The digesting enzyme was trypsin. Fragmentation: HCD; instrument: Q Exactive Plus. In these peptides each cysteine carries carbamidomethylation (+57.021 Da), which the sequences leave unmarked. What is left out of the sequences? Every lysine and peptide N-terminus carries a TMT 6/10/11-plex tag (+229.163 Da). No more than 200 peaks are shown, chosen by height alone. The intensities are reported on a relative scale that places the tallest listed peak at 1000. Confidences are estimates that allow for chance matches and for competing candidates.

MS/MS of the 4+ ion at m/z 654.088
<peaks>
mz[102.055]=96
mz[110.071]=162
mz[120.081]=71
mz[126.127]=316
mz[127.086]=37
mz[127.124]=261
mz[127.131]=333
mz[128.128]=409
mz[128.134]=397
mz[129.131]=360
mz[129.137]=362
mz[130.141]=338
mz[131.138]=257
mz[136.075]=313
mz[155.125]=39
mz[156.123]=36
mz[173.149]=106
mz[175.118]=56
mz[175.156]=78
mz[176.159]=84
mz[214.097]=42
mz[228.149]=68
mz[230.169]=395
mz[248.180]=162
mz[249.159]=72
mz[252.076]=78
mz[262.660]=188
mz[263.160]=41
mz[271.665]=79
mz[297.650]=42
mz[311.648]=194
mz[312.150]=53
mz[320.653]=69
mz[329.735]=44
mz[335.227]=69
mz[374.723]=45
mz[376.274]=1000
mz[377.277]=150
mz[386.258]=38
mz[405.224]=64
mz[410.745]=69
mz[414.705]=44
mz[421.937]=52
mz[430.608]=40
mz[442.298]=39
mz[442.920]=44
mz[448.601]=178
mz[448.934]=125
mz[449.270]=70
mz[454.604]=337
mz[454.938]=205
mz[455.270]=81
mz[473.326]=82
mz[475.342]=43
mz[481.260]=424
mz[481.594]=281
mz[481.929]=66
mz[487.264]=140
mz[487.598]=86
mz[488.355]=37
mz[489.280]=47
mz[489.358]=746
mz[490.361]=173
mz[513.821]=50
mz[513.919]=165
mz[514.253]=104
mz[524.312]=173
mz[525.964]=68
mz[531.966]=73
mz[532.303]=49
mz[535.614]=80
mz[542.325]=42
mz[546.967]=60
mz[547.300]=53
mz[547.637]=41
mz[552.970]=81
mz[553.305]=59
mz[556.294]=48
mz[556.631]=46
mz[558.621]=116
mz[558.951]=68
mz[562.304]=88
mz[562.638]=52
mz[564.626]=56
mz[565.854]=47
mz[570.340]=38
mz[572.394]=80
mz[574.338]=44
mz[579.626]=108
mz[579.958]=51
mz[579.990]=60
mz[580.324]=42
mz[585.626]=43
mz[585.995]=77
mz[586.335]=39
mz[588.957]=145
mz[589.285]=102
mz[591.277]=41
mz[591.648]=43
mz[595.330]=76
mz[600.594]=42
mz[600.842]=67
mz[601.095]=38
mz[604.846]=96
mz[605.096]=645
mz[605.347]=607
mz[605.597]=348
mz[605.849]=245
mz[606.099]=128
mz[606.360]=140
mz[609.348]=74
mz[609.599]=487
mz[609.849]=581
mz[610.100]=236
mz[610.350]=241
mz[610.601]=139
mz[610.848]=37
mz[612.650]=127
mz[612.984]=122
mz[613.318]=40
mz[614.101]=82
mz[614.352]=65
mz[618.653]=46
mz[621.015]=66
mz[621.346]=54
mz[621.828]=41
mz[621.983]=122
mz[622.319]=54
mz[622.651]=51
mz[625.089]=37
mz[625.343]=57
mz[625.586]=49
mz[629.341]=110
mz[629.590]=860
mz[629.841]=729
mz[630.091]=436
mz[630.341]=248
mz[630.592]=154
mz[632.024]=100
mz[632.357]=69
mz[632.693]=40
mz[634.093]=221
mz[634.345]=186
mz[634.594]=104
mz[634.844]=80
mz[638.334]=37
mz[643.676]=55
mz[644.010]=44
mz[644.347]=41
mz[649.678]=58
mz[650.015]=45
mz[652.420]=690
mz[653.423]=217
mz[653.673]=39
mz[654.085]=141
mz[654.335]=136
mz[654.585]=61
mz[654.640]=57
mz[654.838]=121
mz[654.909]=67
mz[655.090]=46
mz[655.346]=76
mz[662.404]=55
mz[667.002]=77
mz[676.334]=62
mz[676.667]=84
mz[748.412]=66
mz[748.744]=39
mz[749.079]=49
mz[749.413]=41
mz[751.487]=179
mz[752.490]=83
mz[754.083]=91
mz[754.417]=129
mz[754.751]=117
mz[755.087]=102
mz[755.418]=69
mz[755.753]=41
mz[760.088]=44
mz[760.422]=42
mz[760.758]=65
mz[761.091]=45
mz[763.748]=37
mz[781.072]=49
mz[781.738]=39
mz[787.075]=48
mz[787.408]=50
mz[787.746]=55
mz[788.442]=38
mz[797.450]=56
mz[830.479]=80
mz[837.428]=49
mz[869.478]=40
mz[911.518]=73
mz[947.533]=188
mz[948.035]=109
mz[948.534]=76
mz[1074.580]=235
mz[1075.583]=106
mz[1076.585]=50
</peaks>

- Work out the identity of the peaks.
  y1	376.274
precursor-H3PO4++++	629.590
y2	489.358
precursor-H3PO4++++ isotope	629.841
y3	652.420
precursor-H3PO4++++ 2nd isotope	630.091
tag reporter	128.128
tag reporter	128.134
tag ion	230.169
tag reporter	129.137
tag reporter	129.131
tag reporter	130.141
tag reporter	127.131
tag reporter	126.127
Y immonium	136.075
tag reporter	127.124
tag reporter	131.138
precursor-H3PO4++++ 3rd isotope	630.341
y6	1074.580
y3 isotope	653.423
b3-H3PO4++	311.648
y11++	947.533
y4	751.487
y2 isotope	490.361
b8+++	513.919
H immonium	110.071
y1 isotope	377.277
precursor++++	654.085
precursor++++ isotope	654.335
precursor++++ 3rd isotope	654.838
y11++ isotope	948.035
y6 isotope	1075.583
b8+++ isotope	514.253
y11+++	632.024
y4 isotope	752.490
y9++	830.479
y11++ 2nd isotope	948.534
y5	911.518
y11+++ isotope	632.357
b2-H3PO4++	228.149
precursor++++ 2nd isotope	654.585
b3-H3PO4++ isotope	312.150
y6 2nd isotope	1076.585
y11+++ 2nd isotope	632.693

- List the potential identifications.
  1. S[+79.9663]RS[+79.9663]PHKLDYCVYLK | high, 90%

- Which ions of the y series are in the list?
  y1, y2, y3, y4, y5, y6, y9 and y11.

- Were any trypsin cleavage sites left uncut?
  Number missed: 2, directly after R2 and K6.

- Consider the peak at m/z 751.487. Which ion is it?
  m/z 751.487 corresponds to y4, i.e. the last 4 residues (VYLK), charge 1+.